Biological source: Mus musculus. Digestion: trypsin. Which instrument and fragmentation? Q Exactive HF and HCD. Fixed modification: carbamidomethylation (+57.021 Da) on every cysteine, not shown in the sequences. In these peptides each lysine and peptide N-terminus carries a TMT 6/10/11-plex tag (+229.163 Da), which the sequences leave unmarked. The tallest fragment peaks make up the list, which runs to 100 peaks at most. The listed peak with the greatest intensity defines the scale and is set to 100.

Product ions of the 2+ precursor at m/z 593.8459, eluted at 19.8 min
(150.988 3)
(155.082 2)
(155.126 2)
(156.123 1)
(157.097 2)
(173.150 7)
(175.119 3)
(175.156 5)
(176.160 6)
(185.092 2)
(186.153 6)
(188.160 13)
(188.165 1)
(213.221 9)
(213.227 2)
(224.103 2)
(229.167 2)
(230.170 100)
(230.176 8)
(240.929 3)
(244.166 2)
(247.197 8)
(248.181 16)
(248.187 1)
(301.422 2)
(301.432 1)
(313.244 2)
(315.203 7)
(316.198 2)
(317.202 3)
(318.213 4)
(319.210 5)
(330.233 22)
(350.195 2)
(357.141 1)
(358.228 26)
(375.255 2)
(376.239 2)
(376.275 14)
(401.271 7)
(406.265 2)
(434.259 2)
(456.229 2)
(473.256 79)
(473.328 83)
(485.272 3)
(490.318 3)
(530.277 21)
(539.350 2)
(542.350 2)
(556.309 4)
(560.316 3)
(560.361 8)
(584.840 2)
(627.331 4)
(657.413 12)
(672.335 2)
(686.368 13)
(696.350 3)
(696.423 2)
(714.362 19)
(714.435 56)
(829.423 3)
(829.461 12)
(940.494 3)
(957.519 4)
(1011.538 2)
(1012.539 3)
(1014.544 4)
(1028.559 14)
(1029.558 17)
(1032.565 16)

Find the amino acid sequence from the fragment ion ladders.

The neutral mass calculated from the precursor m/z 593.8459 and charge 2+ is 1185.677 Da.

y series, reading in from the C-terminus, initial value water plus a proton (19.018):
y1 376.275: +357.257 = K(+229.16)
y2 473.328: +97.053 = P
y3 560.361: +87.033 = S
y4 657.413: +97.052 = P
y5 714.435: +57.022 = G
y6 829.461: +115.026 = D
The gap from the last y ion to the whole peptide (MH+) is 357.22, which corresponds to Q with the terminal +229.16

Series: b; read from: N-terminus; start: a proton (1.007):
b1 358.228: +357.221 = Q with the terminal +229.16
b2 473.256: +115.028 = D
b3 530.277: +57.021 = G
b4 627.331: +97.054 = P
b5 714.362: +87.031 = S
Taking water and the last b ion from MH+ leaves 454.31 = maybe K(+229.16) + P; order not shown

So the match is QDGPSPK, and its mass works out to 1185.676 Da.

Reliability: near certain, 99%
Fragment matches:
internal-GP: 155.082
internal-PS-CO: 157.097
internal-PS: 185.092
whole tag: 230.170
a1: 330.233
internal-DGPS: 357.141
b1: 358.228
y1: 376.275
b2-NH3: 456.229
b2: 473.256
y2: 473.328
b3: 530.277
y3-H2O: 542.350
y3: 560.361
precursor-H2O^2+: 584.840
b4: 627.331
y4: 657.413
a5: 686.368
b5-H2O: 696.350
y5-H2O: 696.423
b5: 714.362
y5: 714.435
y6: 829.461